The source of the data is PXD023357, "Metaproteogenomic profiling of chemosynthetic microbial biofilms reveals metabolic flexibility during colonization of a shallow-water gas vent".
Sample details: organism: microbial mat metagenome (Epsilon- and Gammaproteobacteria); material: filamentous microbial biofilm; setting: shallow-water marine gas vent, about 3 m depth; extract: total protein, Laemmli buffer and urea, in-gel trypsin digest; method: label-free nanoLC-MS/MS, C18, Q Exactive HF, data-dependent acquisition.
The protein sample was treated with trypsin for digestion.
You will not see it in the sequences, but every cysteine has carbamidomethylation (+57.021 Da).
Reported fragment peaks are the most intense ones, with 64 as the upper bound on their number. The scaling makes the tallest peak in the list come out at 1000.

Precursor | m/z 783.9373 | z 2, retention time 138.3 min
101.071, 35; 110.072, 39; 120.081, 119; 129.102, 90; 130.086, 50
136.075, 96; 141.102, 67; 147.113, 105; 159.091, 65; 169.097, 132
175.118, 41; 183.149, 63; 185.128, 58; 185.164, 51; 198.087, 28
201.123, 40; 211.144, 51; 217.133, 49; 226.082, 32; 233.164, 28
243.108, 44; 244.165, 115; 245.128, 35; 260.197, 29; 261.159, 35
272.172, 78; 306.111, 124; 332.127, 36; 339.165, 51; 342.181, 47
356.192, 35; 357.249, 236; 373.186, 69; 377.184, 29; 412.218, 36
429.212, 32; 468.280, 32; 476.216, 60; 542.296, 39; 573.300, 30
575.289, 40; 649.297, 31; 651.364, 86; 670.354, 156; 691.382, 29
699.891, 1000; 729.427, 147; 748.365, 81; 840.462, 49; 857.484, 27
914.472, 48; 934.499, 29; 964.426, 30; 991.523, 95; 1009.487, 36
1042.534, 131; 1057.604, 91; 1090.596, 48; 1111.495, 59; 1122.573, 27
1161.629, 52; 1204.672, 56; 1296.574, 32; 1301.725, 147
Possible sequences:
  PAPPFSIQPFQPIK [confident]
Modifications: none | Error: -0.4 ppm | Explained intensity: 63% | Bonds covered: 9 of 13 | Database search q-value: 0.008 | Residues the ladder does not order: P1-A2, S6-I7, P9-Q11
Ions assigned:
101.071 immonium Q
120.081 immonium F
129.102 y1-H2O
130.086 y1-NH3
141.102 a2
147.113 y1
169.097 b2
183.149 internal PI-CO
201.123 internal SI
211.144 internal PI
217.133 internal PF-CO
245.128 internal PF
260.197 y2
342.181 internal PPF
357.249 y3
373.186 internal QPF
429.212 internal PPFS
468.280 y4-NH3
542.296 internal PPFSI
573.300 internal PFSIQ
651.364 y11++
670.354 internal PPFSIQ
691.382 y12-NH3++
699.891 y12++
729.427 y6
840.462 y7-NH3
857.484 y7
1057.604 y9
1204.672 y10
1301.725 y11